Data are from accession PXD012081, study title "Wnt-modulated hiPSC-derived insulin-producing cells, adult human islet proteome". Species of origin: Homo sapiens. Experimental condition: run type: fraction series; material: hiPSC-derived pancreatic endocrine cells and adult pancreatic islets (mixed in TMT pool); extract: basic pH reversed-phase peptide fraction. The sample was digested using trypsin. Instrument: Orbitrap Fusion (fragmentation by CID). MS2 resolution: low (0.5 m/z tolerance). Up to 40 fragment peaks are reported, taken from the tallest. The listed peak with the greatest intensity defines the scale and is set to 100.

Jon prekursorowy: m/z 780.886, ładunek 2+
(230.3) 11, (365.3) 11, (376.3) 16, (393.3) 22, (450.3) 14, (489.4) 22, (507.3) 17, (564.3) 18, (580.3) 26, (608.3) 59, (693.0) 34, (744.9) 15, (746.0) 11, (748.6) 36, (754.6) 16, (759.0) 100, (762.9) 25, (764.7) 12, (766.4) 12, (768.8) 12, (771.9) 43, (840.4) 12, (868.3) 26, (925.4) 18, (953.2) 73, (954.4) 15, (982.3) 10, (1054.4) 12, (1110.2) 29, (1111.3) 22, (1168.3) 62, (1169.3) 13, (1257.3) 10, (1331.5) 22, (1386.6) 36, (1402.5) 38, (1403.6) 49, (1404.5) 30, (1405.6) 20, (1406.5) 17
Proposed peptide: (+229.16)-YGGTPYGGQFER - 0.99
Modifications: a TMT 6/10/11-plex tag on the N-terminus
Monoisotopic mass: 1559.7571 Da
Backbone bonds with an ion: 10 of 11
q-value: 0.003
Species: Homo sapiens
Measured neutral mass: 1559.757 Da
Cleavage: one end was not made by the enzyme
Order not shown by the fragments: P5-Y6
Ions assigned: {"a1": 365.3, "b1": 393.3, "b2": 450.3, "b3-H2O": 489.4, "b3": 507.3, "a4": 580.3, "b4": 608.3, "y6": 693.0, "precursor-H2O++": 771.9, "a6": 840.4, "b6": 868.3, "b7": 925.4, "y8": 953.2, "b8": 982.3, "y9": 1054.4, "b9": 1110.2, "y11": 1168.3, "y11 13C": 1169.3, "b10": 1257.3, "b11": 1386.6}